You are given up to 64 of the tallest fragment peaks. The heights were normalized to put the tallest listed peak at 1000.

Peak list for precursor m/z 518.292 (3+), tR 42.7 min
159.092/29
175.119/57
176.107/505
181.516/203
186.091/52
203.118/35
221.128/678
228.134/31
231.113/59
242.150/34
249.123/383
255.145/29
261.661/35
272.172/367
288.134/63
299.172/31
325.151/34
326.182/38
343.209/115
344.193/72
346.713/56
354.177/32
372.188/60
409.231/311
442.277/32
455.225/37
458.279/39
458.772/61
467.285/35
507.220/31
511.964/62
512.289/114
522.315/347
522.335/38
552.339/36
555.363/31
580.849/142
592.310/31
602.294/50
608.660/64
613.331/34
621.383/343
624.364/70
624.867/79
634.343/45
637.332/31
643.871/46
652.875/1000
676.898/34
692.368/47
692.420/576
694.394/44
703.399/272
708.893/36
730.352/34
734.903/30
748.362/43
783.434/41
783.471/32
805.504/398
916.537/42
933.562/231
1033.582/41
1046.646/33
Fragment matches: y1 175.119, a2 221.128, int. GGL 228.134, b2-18 231.113, int. LQ 242.150, b2 249.123, y2-17 255.145, y4^2 261.661, y2 272.172, b3-18 288.134, int. GLQ 299.172, y6^2 346.713, y3 409.231, y8-17^2 458.772, y8^2 467.285, b6 507.220, precursor-18^3 512.289, y4 522.315, y10^2 552.339, y11^2 580.849, b7-18 602.294, y5 621.383, y12^2 624.364, y12^2 isotope 624.867, y13-18^2 643.871, y13^2 652.875, y6 692.420, y14-18^2 694.394, y14^2 703.399, b8-18 730.352, b8 748.362, y7 805.504, y8-17 916.537, y8 933.562, y9 1046.646
Peptide call: FTGSGGLQLAVLHPR
How sure: very strong
Modified residues: none
Formula: C70H113N21O19
Explained intensity: 77%
Backbone bonds with an ion: 14 of 14
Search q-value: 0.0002
Protein's organism: Chlamydomonas reinhardtii
Probable co-eluting peptide: QAAAALDKLDLVPAR [z=3] - y3 343.209, y4 442.277, y5 555.363, y7 783.471

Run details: The sample analysed here came from Chlamydomonas reinhardtii. Experimental condition: strain: CC-4422 (dhc1b-3, mt+); genotype: dhc1b-3 temperature-sensitive dynein-2 heavy chain mutant; material: cilia; treatment: 34 °C for 10 hours, in situ DSSO cross-linking; medium: Tris-acetate-phosphate (TAP); extract: DSSO cross-linked peptides, size exclusion chromatography fraction; fraction: SEC C4. Digest: trypsin. The peptides were measured on Orbitrap Eclipse.